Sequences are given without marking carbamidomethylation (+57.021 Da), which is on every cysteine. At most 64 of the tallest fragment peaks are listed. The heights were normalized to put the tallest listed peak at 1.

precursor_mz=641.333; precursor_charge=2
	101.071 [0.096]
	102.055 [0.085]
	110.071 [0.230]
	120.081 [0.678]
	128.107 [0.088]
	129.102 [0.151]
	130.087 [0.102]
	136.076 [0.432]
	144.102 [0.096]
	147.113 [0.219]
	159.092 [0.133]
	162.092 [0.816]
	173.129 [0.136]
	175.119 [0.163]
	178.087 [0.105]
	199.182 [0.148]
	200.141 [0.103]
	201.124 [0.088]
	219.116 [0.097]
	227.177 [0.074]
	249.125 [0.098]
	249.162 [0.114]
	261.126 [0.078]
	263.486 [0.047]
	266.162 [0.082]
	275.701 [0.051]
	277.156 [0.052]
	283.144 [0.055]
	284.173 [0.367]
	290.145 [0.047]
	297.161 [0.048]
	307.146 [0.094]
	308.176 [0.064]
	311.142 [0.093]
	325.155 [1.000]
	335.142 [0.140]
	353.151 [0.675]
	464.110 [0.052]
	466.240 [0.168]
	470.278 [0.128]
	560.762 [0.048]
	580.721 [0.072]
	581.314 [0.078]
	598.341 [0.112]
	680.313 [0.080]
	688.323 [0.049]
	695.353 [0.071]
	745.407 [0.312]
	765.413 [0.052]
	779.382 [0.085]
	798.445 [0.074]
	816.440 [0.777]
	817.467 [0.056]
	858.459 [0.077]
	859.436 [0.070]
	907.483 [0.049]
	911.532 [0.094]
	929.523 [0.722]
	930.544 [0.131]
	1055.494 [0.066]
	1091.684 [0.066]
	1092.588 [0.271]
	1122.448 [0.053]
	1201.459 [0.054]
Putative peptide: (ac)-FYLAFQSVHK
Reliability: confident, 99%
Mods: acetylation on the N-terminus
Formula: C63H88N14O15
Calculated mass: 1280.6554 Da
Protein's organism: Homo sapiens
Ions assigned: 147.113 (y1) | 284.173 (y2) | 470.278 (y4) | 598.341 (y5) | 745.407 (y6) | 816.440 (y7) | 929.523 (y8) | 1092.588 (y9) | 353.151 (b2) | 466.240 (b3) | 129.102 (y1-H2O) | 130.087 (y1-NH3) | 266.162 (y2-H2O) | 581.314 (y5-NH3) | 335.142 (b2-H2O) | 162.092 (a1) | 325.155 (a2) | 219.116 (int(AF)) | 249.162 (int(YL-CO)) | 277.156 (int(YL)) | 101.071 (Imm-Q) | 110.071 (Imm-H) | 120.081 (Imm-F) | 136.076 (Imm-Y)

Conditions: The biological source of the sample is Homo sapiens. The proteins were cleaved with trypsin. Acquired with HCD fragmentation.